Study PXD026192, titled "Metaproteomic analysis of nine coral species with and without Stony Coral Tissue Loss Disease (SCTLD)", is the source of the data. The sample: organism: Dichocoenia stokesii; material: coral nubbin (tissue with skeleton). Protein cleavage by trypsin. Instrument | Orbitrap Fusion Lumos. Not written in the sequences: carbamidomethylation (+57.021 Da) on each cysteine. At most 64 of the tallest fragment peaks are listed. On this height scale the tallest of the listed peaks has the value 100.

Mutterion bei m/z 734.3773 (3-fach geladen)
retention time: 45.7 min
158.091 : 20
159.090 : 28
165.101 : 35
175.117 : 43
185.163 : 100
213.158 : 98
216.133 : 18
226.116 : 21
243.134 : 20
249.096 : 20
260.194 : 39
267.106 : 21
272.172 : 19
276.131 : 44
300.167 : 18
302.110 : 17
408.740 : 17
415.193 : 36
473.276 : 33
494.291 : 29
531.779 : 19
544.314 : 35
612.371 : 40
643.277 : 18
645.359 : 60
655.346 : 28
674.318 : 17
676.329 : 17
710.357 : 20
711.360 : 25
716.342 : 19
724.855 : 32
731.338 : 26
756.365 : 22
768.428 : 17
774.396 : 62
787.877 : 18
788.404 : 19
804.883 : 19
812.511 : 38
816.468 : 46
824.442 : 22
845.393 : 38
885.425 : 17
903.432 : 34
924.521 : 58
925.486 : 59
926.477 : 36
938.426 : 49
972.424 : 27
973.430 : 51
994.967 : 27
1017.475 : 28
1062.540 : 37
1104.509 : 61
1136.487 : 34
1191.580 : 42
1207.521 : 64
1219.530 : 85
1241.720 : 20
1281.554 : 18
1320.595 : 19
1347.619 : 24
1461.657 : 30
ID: LVLWDINKDSNEETAAQVR
Assignment confidence: 99%
Modified residues: none
Mass error: -1.1 ppm
Backbone bonds with an ion: 15 of 18
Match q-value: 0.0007
Precursor neutral mass: 2200.110 Da
Stretches of unproven order: L1-V2, A16-V18
Annotated peaks: [(158.091, "y(1)-NH3"), (159.090, "imm. W"), (175.117, "y(1)"), (185.163, "a(2)"), (213.158, "b(2)"), (415.193, "internal-LWD"), (473.276, "y(4)"), (544.314, "y(5)"), (645.359, "y(6)"), (674.318, "y(12)(2+)"), (731.338, "y(13)(2+)"), (774.396, "y(7)"), (787.877, "y(14)(2+)"), (845.393, "y(15)(2+)"), (885.425, "y(8)-H2O"), (903.432, "y(8)"), (938.426, "y(16)(2+)"), (994.967, "y(17)(2+)"), (1017.475, "y(9)"), (1104.509, "y(10)"), (1219.530, "y(11)"), (1347.619, "y(12)"), (1461.657, "y(13)")]